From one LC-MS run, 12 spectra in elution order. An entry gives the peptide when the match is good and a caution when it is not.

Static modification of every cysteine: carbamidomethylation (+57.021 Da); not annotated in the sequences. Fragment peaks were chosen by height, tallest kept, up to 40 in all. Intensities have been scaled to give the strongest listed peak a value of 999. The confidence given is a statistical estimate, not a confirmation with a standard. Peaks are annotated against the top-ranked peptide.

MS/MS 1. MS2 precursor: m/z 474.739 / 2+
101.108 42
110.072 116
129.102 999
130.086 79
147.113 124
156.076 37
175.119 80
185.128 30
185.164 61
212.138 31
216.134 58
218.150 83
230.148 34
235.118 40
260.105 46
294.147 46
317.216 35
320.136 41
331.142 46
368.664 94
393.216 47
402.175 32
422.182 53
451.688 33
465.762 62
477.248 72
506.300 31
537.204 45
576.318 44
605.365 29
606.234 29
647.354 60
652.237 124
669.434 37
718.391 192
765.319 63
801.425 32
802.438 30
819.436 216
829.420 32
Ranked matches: no confident match
A peptide near this m/z would explain some peaks: KTAAVCVAK, 2+, precursor 474.27. Ions: y1 147.113, y2 218.150, b2 230.148, y3 317.216, y4 477.248, y5 576.318, y6 647.354, y7 718.391, b8 801.425, y8 819.436

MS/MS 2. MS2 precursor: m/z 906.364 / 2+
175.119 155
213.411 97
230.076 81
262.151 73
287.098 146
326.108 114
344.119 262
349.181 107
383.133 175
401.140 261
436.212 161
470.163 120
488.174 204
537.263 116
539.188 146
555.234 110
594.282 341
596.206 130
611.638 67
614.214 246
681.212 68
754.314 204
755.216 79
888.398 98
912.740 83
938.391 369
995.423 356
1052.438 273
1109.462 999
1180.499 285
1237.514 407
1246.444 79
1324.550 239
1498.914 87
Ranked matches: none found

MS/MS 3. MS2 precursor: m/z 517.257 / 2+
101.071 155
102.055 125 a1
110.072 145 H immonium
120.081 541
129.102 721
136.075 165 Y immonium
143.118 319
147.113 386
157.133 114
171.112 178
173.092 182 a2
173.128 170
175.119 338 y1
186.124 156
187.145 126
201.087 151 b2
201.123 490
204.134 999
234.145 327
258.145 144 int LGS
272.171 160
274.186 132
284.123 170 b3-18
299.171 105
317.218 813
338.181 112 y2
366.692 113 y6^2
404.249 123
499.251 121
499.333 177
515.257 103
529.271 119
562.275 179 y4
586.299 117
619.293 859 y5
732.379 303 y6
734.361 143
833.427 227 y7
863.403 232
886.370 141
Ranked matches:
1. EATLGSHYR (95%)
PTMs: none; Theoretical neutral mass: 1032.4989 Da; Backbone bonds with an ion: 6 of 8; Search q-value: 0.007

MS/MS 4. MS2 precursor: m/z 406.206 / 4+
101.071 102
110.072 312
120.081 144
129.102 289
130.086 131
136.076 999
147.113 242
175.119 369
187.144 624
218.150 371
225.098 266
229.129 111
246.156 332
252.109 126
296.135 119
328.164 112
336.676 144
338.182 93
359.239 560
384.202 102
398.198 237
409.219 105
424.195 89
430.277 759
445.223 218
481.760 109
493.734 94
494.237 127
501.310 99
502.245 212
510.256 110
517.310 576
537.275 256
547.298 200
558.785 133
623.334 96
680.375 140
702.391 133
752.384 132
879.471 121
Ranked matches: no confident match

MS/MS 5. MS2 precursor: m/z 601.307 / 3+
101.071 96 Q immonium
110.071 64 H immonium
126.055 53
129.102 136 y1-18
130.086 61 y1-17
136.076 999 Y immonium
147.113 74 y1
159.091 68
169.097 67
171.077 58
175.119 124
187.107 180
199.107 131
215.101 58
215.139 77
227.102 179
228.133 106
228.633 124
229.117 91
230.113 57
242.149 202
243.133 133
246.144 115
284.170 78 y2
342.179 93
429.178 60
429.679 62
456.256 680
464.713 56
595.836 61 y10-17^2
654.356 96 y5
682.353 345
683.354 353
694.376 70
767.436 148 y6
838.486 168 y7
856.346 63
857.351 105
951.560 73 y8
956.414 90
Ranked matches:
1. ESYNTQQLALEQLHK (90%)
PTMs: none; Theoretical neutral mass: 1800.9006 Da; Backbone bonds with an ion: 6 of 14; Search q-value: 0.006

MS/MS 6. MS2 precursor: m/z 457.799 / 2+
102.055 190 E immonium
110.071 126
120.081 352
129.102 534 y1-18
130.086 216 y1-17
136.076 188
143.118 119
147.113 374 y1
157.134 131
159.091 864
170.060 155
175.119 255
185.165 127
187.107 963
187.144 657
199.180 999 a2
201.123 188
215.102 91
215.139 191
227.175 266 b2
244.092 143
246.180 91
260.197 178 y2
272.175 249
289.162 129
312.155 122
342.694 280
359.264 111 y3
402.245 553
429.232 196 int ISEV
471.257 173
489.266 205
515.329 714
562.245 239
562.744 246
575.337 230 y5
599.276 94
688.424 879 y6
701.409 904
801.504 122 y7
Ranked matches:
1. LIISEVLK (95%)
PTMs: none; Theoretical neutral mass: 913.5848 Da; Backbone bonds with an ion: 6 of 7; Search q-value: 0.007

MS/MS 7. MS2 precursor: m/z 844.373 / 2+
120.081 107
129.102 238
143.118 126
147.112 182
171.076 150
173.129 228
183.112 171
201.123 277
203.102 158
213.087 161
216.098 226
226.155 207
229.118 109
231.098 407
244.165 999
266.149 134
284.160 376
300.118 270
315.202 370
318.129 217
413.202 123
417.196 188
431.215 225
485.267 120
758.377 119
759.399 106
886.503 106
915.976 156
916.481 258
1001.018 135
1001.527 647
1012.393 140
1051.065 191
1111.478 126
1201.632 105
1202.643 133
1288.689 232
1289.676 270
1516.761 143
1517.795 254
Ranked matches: none found

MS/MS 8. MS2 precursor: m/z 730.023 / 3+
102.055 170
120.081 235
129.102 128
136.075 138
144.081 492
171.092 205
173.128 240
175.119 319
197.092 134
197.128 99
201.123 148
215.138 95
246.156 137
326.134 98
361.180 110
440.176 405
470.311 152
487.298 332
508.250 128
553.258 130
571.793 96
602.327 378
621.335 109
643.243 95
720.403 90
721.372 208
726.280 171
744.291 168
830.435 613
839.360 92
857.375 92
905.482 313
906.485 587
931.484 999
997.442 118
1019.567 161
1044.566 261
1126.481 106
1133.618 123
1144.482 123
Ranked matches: no reliable match

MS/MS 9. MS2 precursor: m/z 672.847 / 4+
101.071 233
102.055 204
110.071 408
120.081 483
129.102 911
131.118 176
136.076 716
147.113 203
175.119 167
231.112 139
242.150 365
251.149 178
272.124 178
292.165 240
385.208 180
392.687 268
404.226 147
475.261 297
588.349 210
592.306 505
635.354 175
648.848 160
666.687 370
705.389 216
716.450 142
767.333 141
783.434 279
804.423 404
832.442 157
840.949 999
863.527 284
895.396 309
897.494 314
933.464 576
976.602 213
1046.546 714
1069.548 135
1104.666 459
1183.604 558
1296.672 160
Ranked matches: no reliable match

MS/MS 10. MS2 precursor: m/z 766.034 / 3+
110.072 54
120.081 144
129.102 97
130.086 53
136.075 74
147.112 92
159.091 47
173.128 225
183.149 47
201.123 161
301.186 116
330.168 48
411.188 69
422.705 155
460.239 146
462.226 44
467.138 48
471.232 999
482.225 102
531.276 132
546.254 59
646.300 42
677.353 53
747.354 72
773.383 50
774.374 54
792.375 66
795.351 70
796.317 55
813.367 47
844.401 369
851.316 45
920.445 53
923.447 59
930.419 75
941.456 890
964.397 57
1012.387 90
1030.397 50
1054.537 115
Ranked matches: no reliable match

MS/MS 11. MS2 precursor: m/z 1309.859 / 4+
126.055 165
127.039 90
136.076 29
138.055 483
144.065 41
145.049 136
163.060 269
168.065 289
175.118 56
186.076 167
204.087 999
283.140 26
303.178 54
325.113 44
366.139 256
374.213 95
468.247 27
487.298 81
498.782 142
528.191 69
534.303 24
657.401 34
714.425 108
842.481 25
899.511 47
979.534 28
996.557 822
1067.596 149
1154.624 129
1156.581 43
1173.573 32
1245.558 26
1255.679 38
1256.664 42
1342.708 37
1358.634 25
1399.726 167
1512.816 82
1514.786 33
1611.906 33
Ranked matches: none found

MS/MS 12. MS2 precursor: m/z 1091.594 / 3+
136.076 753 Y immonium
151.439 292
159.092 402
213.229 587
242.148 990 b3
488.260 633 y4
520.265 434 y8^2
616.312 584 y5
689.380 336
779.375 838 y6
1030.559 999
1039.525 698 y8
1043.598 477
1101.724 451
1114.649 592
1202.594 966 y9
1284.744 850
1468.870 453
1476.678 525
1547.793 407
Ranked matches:
1. GALYTGVSVLVALLLAGQATTAYFLYQQQGR (60%)

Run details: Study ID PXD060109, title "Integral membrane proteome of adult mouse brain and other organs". The sample under study is from Mus musculus. Conditions of this sample: genotype: wild type; material: spleen; extract: integral membrane fraction (carbonate-extracted); time: adult. Digested with trypsin.